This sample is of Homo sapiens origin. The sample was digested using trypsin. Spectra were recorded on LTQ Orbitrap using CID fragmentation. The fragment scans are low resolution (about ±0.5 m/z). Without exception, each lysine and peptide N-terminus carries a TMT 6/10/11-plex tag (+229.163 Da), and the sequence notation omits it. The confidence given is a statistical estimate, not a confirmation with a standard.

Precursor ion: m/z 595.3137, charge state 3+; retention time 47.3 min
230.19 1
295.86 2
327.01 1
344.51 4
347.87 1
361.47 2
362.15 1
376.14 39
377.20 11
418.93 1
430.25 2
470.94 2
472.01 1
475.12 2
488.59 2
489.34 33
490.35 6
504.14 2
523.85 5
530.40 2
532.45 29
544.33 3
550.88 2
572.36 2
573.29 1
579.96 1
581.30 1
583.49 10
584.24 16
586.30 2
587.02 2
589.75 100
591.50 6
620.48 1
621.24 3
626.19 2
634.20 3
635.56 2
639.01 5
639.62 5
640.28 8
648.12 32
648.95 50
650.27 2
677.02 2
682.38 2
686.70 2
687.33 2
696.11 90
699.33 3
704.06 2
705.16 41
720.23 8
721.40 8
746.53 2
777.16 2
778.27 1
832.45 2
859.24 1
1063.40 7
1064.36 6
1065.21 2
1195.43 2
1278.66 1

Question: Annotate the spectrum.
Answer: 376.14 [y1 +K], 489.34 [y2 +L], 721.40 [y4 +MT], 621.24 [b3 +FED], 720.23 [b4 +V], 1063.40 [b8], 532.45 [b8 2+], 648.12 [b10 2+ +MT], 705.16 [b11 2+ +L], 572.36 [y3-H2O], 490.35 [y2 13C]

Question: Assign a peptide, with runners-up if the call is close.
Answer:
#1 FEDVGGNDMTLK (prob. 99%)

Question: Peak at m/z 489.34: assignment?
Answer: The ion y2 accounts for m/z 489.34: the last 2 residues (LK), charge 1+.

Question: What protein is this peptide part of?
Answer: Nuclear valosin-containing protein-like (NVL, O15381), residues 264 to 275.

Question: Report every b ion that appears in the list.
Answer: b3, b4, b8, b10 and b11.